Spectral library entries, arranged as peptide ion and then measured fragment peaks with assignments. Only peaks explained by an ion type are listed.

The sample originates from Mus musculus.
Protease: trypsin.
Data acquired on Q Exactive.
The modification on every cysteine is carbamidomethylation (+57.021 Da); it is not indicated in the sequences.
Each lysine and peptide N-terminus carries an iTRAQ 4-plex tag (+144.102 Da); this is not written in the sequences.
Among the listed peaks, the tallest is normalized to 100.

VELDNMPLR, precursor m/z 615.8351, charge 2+
145.109 52 cleaved tag
158.093 8 y1-NH3
175.119 53 y1
183.150 12 int(PL-CO)
211.144 11 int(PL)
216.183 18 a1
244.178 19 b1
271.177 8 y2-NH3
345.226 9 a2
368.229 56 y3-NH3
373.221 26 b2
385.256 22 y3
486.304 12 b3
516.297 12 y4
601.333 33 b4
613.312 10 y5-NH3
630.340 100 y5
715.376 43 b5
745.367 30 y6
846.417 17 b6
858.452 42 y7
969.484 11 y8-H2O
987.495 86 y8
Est. probability: 0.99

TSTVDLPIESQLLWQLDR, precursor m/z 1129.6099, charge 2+
145.109 9 cleaved tag
158.092 5 y1-NH3
175.119 33 y1
183.149 5 int(LP-CO)
211.144 7 int(LP)
218.162 18 a1
246.156 19 b1
315.144 6 int(WQ)
329.181 8 int(SQL)
333.189 7 b2
340.186 8 int(PIE)
406.240 8 a3
416.226 25 b3-H2O
434.237 22 b3
505.311 7 a4
515.297 14 b4-H2O
533.304 8 b4
555.276 9 int(PIESQ)
630.321 8 b5-H2O
648.332 100 b5
668.361 8 int(PIESQL)
717.367 8 y5
761.416 10 b6
830.448 6 y6
1158.625 11 y9
1497.817 24 y12
1610.887 8 y13
1725.914 6 y14
Est. probability: 0.98

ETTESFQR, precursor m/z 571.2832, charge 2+
120.081 18 Imm-F
145.108 60 cleaved tag
158.092 24 y1-NH3
175.119 100 y1
246.156 26 a1
274.152 33 b1
286.151 16 y2-NH3
303.178 15 y2
537.276 21 y4
674.310 17 b5-H2O
767.367 14 y6
868.415 40 y7
Est. probability: 0.99

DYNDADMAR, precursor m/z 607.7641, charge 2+
136.076 14 Imm-Y
145.108 36 cleaved tag
158.092 18 y1-NH3
175.119 70 y1
229.129 17 y2-NH3
246.156 11 y2
260.136 60 b1
360.170 12 y3-NH3
377.196 100 y3
492.222 12 y4
537.242 17 b3
563.260 65 y5
652.270 39 b4
678.288 16 y6
792.331 20 y7
838.334 54 b6
955.394 50 y8
Est. probability: 0.99

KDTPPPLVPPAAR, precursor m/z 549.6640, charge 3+
145.108 14 cleaved tag
175.119 29 y1
256.153 14 y5^2
266.670 19 b2^2
308.188 23 b3-H2O^2
317.194 9 y3
356.715 22 b4-H2O^2
365.721 14 b4^2
405.245 8 b5-H2O^2
414.246 72 y4
462.773 9 b6^2
494.272 20 y5-NH3
511.299 100 y5
532.333 11 b2
610.367 22 y6
615.372 14 b3-H2O
633.383 9 b3
723.452 13 y7
820.505 50 y8
917.557 21 y9
Est. probability: 0.99